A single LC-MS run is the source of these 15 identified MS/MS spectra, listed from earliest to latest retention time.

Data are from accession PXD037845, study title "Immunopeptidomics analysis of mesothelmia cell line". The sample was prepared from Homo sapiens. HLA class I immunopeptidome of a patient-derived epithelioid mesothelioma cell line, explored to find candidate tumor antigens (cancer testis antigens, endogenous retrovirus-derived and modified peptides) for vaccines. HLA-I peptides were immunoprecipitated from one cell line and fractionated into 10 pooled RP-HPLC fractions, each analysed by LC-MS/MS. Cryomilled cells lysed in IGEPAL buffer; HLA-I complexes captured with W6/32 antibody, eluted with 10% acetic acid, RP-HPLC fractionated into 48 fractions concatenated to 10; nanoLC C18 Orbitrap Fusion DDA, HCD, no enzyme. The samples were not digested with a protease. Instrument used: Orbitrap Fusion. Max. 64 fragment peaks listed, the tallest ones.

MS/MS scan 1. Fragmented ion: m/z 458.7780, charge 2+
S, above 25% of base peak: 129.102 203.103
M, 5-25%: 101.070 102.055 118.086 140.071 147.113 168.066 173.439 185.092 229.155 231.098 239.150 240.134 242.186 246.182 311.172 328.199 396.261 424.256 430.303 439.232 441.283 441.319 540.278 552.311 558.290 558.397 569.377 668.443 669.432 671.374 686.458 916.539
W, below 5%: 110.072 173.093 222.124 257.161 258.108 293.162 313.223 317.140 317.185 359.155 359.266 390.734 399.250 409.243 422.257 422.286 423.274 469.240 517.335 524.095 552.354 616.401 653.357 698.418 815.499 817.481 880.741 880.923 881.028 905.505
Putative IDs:
1. TEQKALKV (prob. 99%)
Precursor error: +2.7 ppm
Share of listed intensity explained: 45%
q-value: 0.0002
Fragment annotation: 101.07 -> imm(Q) | 102.06 -> imm(E) | 118.09 -> y1 | 203.10 -> a2 | 229.16 -> y2-NH3 | 231.10 -> b2 | 246.18 -> y2 | 313.22 -> int. KAL | 328.20 -> int. QKA | 359.16 -> b3 | 359.27 -> y3 | 399.25 -> y7-H2O++ | 430.30 -> y4 | 441.28 -> int. QKAL | 441.32 -> int. KALK | 469.24 -> b4-H2O | 540.28 -> b5-H2O | 558.29 -> b5 | 558.40 -> y5 | 653.36 -> b6-H2O | 669.43 -> y6-NH3 | 671.37 -> b6 | 686.46 -> y6 | 815.50 -> y7

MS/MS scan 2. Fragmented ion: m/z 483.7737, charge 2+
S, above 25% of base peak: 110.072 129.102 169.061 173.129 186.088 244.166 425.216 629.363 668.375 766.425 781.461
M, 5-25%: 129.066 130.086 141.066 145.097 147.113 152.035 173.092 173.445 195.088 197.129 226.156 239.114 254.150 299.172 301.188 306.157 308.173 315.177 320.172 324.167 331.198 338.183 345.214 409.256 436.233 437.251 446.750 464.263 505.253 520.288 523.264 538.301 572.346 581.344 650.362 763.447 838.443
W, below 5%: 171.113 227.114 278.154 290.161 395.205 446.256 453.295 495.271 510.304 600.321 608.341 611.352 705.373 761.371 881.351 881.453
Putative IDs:
1. SIHGLQSPK (prob. 95%)
Precursor error: +3.5 ppm
Share of listed intensity explained: 44%
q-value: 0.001
Fragment annotation: 110.07 -> imm(H) | 129.10 -> y1-H2O | 130.09 -> y1-NH3 | 147.11 -> y1 | 173.13 -> a2 | 226.16 -> y2-H2O | 244.17 -> y2 | 308.17 -> int. IHG | 320.17 -> b3-H2O | 331.20 -> y3 | 338.18 -> b3 | 395.21 -> b4 | 436.23 -> int. HGLQ | 572.35 -> y5 | 611.35 -> y6-H2O | 629.36 -> y6 | 705.37 -> b7-H2O | 766.43 -> y7
Another precursor seems to contribute: GQLSVHTPK [z=2] - 186.09 -> b2 | 299.17 -> b3 | 345.21 -> y3 | 581.34 -> y5 | 668.38 -> y6 | 781.46 -> y7

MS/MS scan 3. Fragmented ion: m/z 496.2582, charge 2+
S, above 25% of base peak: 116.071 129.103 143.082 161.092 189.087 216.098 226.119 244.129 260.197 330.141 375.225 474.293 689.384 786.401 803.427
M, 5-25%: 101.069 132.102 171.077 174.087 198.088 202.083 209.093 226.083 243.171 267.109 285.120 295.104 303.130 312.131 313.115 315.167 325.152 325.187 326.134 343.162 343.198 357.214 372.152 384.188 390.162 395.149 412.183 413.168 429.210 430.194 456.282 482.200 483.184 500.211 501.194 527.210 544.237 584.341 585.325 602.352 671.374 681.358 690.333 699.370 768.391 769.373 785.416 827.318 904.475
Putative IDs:
1. STNSQVDKL (prob. 99%)
Precursor error: +3.7 ppm
Share of listed intensity explained: 67%
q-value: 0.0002
Fragment annotation: 132.10 -> y1 | 161.09 -> a2 | 171.08 -> b2-H2O | 174.09 -> int. NS-CO | 189.09 -> b2 | 198.09 -> int. TN-H2O | 202.08 -> int. NS | 216.10 -> int. TN | 243.17 -> y2-NH3 | 244.13 -> int. DK | 260.20 -> y2 | 285.12 -> b3-H2O | 303.13 -> b3 | 312.13 -> int. NSQ-H2O | 315.17 -> int. SQV | 330.14 -> int. NSQ | 343.16 -> int. QVD | 343.20 -> int. VDK | 357.21 -> y3-H2O | 372.15 -> b4-H2O | 375.23 -> y3 | 390.16 -> b4 | 429.21 -> int. NSQV | 430.19 -> int. SQVD | 456.28 -> y4-H2O | 474.29 -> y4 | 500.21 -> b5-H2O | 501.19 -> b5-NH3 | 584.34 -> y5-H2O | 585.33 -> y5-NH3 | 602.35 -> y5 | 671.37 -> y6-H2O | 689.38 -> y6 | 785.42 -> y7-H2O | 786.40 -> y7-NH3 | 803.43 -> y7 | 904.48 -> y8

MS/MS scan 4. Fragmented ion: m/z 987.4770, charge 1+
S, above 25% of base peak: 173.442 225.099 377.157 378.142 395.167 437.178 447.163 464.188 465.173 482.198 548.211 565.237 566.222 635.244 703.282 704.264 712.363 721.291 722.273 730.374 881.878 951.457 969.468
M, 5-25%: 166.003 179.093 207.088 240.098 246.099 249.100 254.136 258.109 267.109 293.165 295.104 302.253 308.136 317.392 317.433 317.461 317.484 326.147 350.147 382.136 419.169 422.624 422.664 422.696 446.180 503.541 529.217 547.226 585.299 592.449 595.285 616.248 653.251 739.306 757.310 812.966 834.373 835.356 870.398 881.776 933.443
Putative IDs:
1. QEHSTSSLV (prob. 99%)
Precursor error: +2.9 ppm
Share of listed intensity explained: 35%
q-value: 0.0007
Fragment annotation: 258.11 -> b2 | 308.14 -> int. HST-H2O | 326.15 -> int. HST | 395.17 -> b3 | 464.19 -> b4-H2O | 465.17 -> b4-NH3 | 482.20 -> b4 | 565.24 -> b5-H2O | 566.22 -> b5-NH3 | 653.25 -> b6-NH3 | 712.36 -> y7-H2O | 730.37 -> y7 | 739.31 -> b7-H2O | 757.31 -> b7 | 870.40 -> b8 | 969.47 -> precursor-H2O

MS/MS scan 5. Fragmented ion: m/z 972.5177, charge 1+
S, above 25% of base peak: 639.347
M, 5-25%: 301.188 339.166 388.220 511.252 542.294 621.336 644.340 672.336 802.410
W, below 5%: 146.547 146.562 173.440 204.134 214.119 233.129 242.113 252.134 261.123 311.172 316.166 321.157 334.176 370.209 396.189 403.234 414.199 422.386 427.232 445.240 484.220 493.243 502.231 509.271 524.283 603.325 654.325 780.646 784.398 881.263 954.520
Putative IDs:
1. GIYPPGSPGK (prob. 99%)
Precursor error: +2.9 ppm
Share of listed intensity explained: 84%
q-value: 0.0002
Fragment annotation: 204.13 -> y2 | 233.13 -> int. YP-CO | 242.11 -> int. PGS | 252.13 -> int. PPG | 261.12 -> int. YP | 301.19 -> y3 | 334.18 -> b3 | 339.17 -> int. PPGS | 370.21 -> y4-H2O | 388.22 -> y4 | 396.19 -> int. PGSPG | 427.23 -> y5-H2O | 445.24 -> y5 | 493.24 -> int. PPGSPG | 524.28 -> y6-H2O | 542.29 -> y6 | 621.34 -> y7-H2O | 639.35 -> y7 | 644.34 -> a7 | 654.33 -> b7-H2O | 672.34 -> b7 | 784.40 -> y8-H2O | 802.41 -> y8

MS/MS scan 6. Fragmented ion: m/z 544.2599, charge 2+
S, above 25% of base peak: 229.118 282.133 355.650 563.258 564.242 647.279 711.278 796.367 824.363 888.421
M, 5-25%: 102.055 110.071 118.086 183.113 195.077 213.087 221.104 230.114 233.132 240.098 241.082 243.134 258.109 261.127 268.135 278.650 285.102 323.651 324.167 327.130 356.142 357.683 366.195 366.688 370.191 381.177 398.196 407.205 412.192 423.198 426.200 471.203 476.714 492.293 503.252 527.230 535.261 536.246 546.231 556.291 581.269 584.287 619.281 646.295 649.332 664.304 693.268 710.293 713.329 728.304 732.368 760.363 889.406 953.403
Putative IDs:
1. QESVHM(ox)IEV (prob. 99%)
Precursor error: +3.4 ppm
Share of listed intensity explained: 62%
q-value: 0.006
Fragment annotation: 102.06 -> imm(E) | 110.07 -> imm(H) | 118.09 -> y1 | 229.12 -> y2-H2O | 230.11 -> a2 | 233.13 -> int. M(ox)I-CO | 240.10 -> b2-H2O | 241.08 -> b2-NH3 | 243.13 -> int. IE | 258.11 -> b2 | 261.13 -> int. M(ox)I | 282.13 -> b5-H2O++ | 285.10 -> int. HM(ox) | 324.17 -> int. SVH | 327.13 -> b3-H2O | 355.65 -> b6-H2O++ | 356.14 -> b6-NH3++ | 412.19 -> b7-H2O++ | 426.20 -> b4-H2O | 471.20 -> int. SVHM(ox) | 476.71 -> b8-H2O++ | 527.23 -> int. HM(ox)IE | 535.26 -> precursor-H2O++ | 563.26 -> b5-H2O | 564.24 -> b5-NH3 | 581.27 -> b5 | 664.30 -> b6-CH4SO | 710.29 -> b6-H2O | 711.28 -> b6-NH3 | 728.30 -> b6 | 824.36 -> b7-NH3 | 953.40 -> b8-NH3

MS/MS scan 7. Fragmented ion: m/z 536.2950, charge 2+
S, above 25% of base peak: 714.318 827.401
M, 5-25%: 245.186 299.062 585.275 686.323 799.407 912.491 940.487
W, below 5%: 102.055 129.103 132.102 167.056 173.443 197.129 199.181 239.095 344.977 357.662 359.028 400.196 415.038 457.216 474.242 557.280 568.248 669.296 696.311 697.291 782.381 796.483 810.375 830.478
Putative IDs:
1. RENGQEILL (prob. 99%)
Precursor error: +3.2 ppm
Share of listed intensity explained: 87%
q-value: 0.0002
Fragment annotation: 102.06 -> imm(E) | 132.10 -> y1 | 245.19 -> y2 | 357.66 -> b6++ | 400.20 -> b3 | 457.22 -> b4 | 557.28 -> a5 | 568.25 -> b5-NH3 | 585.28 -> b5 | 686.32 -> a6 | 696.31 -> b6-H2O | 697.29 -> b6-NH3 | 714.32 -> b6 | 799.41 -> a7 | 810.38 -> b7-NH3 | 827.40 -> b7 | 912.49 -> a8 | 940.49 -> b8

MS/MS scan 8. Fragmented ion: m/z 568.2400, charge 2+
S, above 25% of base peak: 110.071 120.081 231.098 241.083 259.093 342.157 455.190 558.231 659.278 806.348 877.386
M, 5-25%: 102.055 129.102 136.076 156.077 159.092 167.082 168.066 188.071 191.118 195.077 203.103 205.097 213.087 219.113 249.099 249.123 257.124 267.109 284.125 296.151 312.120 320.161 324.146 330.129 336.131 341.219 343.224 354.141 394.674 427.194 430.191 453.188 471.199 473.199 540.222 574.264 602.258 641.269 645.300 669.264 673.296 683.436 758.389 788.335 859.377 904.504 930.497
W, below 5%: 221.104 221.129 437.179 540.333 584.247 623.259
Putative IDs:
1. EEAFTSEHW (prob. 99%)
Precursor error: +3.2 ppm
Share of listed intensity explained: 75%
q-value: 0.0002
Fragment annotation: 102.06 -> a1 | 110.07 -> imm(H) | 120.08 -> imm(F) | 159.09 -> imm(W) | 191.12 -> int. AF-CO | 205.10 -> y1 | 219.11 -> int. AF | 221.13 -> int. FT-CO | 231.10 -> a2 | 241.08 -> b2-H2O | 249.10 -> int. EH-H2O | 249.12 -> int. FT | 259.09 -> b2 | 267.11 -> int. EH | 312.12 -> b3-H2O | 320.16 -> int. AFT | 324.15 -> y2-H2O | 330.13 -> b3 | 336.13 -> int. SEH-H2O | 342.16 -> y2 | 354.14 -> int. SEH | 394.67 -> y6-H2O++ | 430.19 -> y7-H2O++ | 453.19 -> y3-H2O | 455.19 -> int. TSEH | 471.20 -> y3 | 540.22 -> y4-H2O | 558.23 -> y4 | 641.27 -> y5-H2O | 659.28 -> y5 | 788.34 -> y6-H2O | 806.35 -> y6 | 859.38 -> y7-H2O | 877.39 -> y7

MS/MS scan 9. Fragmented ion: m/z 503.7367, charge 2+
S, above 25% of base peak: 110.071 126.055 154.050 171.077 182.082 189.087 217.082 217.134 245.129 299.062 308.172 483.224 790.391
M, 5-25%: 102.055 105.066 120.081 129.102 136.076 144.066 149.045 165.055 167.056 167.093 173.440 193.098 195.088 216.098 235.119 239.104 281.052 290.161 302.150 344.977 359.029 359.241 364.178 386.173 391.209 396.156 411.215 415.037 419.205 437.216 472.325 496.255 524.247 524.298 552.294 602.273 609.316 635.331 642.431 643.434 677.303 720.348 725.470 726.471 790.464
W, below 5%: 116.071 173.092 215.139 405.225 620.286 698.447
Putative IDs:
1. SELGHPFGY (prob. 99%)
Precursor error: +3.2 ppm
Share of listed intensity explained: 46%
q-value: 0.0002
Fragment annotation: 102.06 -> imm(E) | 110.07 -> imm(H) | 120.08 -> imm(F) | 136.08 -> imm(Y) | 182.08 -> y1 | 189.09 -> a2 | 217.08 -> b2 | 239.10 -> y2 | 302.15 -> b6-H2O++ | 308.17 -> int. LGH | 386.17 -> y3 | 405.23 -> int. LGHP | 437.22 -> int. ELGH | 483.22 -> y4 | 496.26 -> a5 | 524.25 -> b5 | 620.29 -> y5 | 677.30 -> y6 | 790.39 -> y7

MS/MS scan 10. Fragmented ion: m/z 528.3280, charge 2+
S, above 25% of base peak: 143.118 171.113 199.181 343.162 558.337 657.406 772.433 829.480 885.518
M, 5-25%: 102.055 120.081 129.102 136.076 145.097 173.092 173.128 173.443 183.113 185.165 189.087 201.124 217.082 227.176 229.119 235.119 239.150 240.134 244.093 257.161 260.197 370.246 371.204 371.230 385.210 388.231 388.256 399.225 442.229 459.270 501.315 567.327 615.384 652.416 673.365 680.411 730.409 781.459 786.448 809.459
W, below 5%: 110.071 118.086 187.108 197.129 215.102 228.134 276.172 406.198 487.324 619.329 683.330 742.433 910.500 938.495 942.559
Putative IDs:
1. LIVDQVQKL (prob. 99%)
Precursor error: +2.7 ppm
Share of listed intensity explained: 16%
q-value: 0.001
Fragment annotation: 199.18 -> a2 | 227.18 -> b2 | 260.20 -> y2 | 370.25 -> y3-H2O | 371.23 -> y3-NH3 | 388.26 -> y3 | 487.32 -> y4 | 615.38 -> y5 | 730.41 -> y6 | 829.48 -> y7 | 942.56 -> y8

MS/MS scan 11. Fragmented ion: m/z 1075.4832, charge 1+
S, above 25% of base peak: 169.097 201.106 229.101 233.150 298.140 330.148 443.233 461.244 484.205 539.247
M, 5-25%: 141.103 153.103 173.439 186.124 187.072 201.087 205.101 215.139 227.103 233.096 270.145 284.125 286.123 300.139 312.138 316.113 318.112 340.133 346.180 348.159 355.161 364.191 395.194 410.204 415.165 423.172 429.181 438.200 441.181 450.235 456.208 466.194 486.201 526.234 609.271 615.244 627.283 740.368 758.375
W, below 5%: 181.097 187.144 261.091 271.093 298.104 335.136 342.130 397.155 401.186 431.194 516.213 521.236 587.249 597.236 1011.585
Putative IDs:
1. GEMPAEPMTI (prob. 99%)
Precursor error: +3.1 ppm
Share of listed intensity explained: 27%
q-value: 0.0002
Fragment annotation: 187.07 -> b2 | 215.14 -> y2-H2O | 233.15 -> y2 | 318.11 -> b3 | 346.18 -> y3-H2O | 364.19 -> y3 | 415.17 -> b4 | 443.23 -> y4-H2O | 461.24 -> y4 | 486.20 -> b5 | 587.25 -> a6 | 597.24 -> b6-H2O | 615.24 -> b6 | 740.37 -> y7-H2O | 758.38 -> y7

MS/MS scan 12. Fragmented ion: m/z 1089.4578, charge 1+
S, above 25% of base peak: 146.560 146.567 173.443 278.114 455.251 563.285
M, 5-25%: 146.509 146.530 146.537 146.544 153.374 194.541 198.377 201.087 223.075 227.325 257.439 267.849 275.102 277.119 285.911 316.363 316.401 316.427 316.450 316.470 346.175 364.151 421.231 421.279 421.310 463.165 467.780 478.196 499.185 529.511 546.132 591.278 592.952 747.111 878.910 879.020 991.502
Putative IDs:
1. AEYNIFEGM(ox) (prob. 90%)
Precursor error: +1.9 ppm
Share of listed intensity explained: 16%
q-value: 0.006
Fragment annotation: 201.09 -> b2 | 223.08 -> y2 | 364.15 -> b3 | 478.20 -> b4 | 499.19 -> y4 | 563.29 -> a5 | 591.28 -> b5

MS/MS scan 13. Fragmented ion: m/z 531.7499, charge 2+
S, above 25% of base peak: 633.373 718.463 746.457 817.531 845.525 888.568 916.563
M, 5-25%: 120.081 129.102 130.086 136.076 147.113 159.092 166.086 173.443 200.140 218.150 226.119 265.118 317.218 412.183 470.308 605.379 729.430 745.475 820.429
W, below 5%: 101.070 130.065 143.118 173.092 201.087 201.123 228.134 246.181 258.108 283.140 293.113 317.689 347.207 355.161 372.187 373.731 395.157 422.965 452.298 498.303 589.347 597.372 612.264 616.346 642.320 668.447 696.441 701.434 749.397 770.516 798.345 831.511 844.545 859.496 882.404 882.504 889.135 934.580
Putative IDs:
1. AEGPQEWVF (prob. 90%)
Precursor error: +3.2 ppm
Share of listed intensity explained: 9%
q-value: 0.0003
Fragment annotation: 101.07 -> imm(Q) | 120.08 -> imm(F) | 159.09 -> imm(W) | 166.09 -> y1 | 173.09 -> a2 | 201.09 -> b2 | 258.11 -> b3 | 355.16 -> b4 | 612.26 -> b6 | 798.35 -> b7

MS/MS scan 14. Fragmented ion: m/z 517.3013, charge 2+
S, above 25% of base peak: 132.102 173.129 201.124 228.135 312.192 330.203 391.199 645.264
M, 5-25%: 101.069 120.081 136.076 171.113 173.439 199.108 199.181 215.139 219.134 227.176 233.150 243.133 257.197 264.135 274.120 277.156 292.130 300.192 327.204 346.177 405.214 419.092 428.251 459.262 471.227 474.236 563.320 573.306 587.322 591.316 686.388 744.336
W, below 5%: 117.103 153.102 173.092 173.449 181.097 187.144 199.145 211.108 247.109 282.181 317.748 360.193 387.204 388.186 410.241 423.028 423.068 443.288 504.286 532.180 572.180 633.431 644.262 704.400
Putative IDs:
1. TVVQYLPTL (prob. 99%)
Precursor error: +2.4 ppm
Share of listed intensity explained: 71%
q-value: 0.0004
Fragment annotation: 132.10 -> y1 | 136.08 -> imm(Y) | 171.11 -> int. PT-CO | 173.13 -> a2 | 181.10 -> int. PT-H2O | 199.11 -> int. PT | 199.15 -> int. VV | 201.12 -> b2 | 215.14 -> y2-H2O | 228.14 -> int. VQ | 233.15 -> y2 | 264.14 -> int. QY-CO | 277.16 -> int. YL | 282.18 -> b3-H2O | 292.13 -> int. QY | 300.19 -> b3 | 312.19 -> y3-H2O | 327.20 -> int. VVQ | 330.20 -> y3 | 391.20 -> int. VQY | 405.21 -> int. QYL | 410.24 -> b4-H2O | 428.25 -> b4 | 443.29 -> y4 | 504.29 -> int. VQYL | 563.32 -> a5 | 573.31 -> b5-H2O | 591.32 -> b5 | 686.39 -> b6-H2O | 704.40 -> b6

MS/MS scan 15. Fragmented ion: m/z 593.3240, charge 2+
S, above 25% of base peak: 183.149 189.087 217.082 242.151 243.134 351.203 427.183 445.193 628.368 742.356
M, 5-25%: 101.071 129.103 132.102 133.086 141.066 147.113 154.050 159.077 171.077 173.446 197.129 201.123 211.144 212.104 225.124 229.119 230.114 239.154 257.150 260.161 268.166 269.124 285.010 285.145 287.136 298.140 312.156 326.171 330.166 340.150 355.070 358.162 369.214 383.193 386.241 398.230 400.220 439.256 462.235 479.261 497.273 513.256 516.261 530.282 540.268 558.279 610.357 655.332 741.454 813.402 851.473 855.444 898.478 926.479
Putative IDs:
1. SELDLPLGTQL (prob. 99%)
Precursor error: +3.9 ppm
Share of listed intensity explained: 73%
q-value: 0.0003
Fragment annotation: 101.07 -> imm(Q) | 132.10 -> y1 | 141.07 -> int. GT-H2O | 159.08 -> int. GT | 183.15 -> int. LP-CO | 189.09 -> a2 | 201.12 -> int. LD-CO | 211.14 -> int. LP | 212.10 -> int. TQ-H2O | 217.08 -> b2 | 229.12 -> int. LD | 230.11 -> int. TQ | 242.15 -> y2-H2O | 243.13 -> y2-NH3 | 260.16 -> y2 | 268.17 -> int. PLG | 269.12 -> int. GTQ-H2O | 287.14 -> int. GTQ | 312.16 -> b3-H2O | 326.17 -> int. DLP | 330.17 -> b3 | 340.15 -> int. ELD-H2O | 358.16 -> int. ELD | 369.21 -> int. PLGT | 400.22 -> y4-H2O | 427.18 -> b4-H2O | 439.26 -> int. LDLP | 445.19 -> b4 | 497.27 -> int. PLGTQ | 530.28 -> a5 | 540.27 -> b5-H2O | 558.28 -> b5 | 610.36 -> y6-H2O | 628.37 -> y6 | 655.33 -> b6 | 741.45 -> y7 | 926.48 -> b9